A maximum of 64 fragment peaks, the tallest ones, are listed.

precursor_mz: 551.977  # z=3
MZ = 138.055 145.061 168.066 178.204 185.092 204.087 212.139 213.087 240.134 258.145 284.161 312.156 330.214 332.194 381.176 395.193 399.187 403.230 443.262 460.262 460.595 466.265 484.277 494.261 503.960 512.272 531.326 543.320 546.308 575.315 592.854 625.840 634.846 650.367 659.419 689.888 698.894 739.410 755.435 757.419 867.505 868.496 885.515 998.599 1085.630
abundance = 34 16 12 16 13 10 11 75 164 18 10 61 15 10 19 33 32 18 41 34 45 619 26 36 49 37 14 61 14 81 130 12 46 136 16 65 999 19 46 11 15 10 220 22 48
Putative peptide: GSLPDVSLPEKKAGQK
Assignment confidence: high, 99%
Next best: none found
Explained intensity: 86% | Bonds covered: 11 of 15 | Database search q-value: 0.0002 | Source protein: Uncharacterized protein (LOC112272658, A0A2K1IX92) | Location: 262-277 | Taxon: Physcomitrium patens | Measured neutral mass: 1652.909 Da
Peak annotations:
b2 145.061
internal PD-CO 185.092
internal PD 213.087
b3-H2O 240.134
b3 258.145
internal PDV 312.156
y6++ 330.214
y3 332.194
internal PDVS 399.187
y4 403.230
y8++ 443.262
y13+++ 466.265
y14+++ 503.960
internal PDVSL 512.272
y5 531.326
y10++ 543.320
y11++ 592.854
y12++ 650.367
y6 659.419
y13-H2O++ 689.888
y13++ 698.894
y14++ 755.435
y8-H2O 867.505
y8-NH3 868.496
y8 885.515
y9 998.599
y10 1085.630

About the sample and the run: Sample: Physcomitrium patens. Data were acquired on peptides that had not been treated with a protease. Fragmentation was carried out by HCD, with Q Exactive HF as the instrument.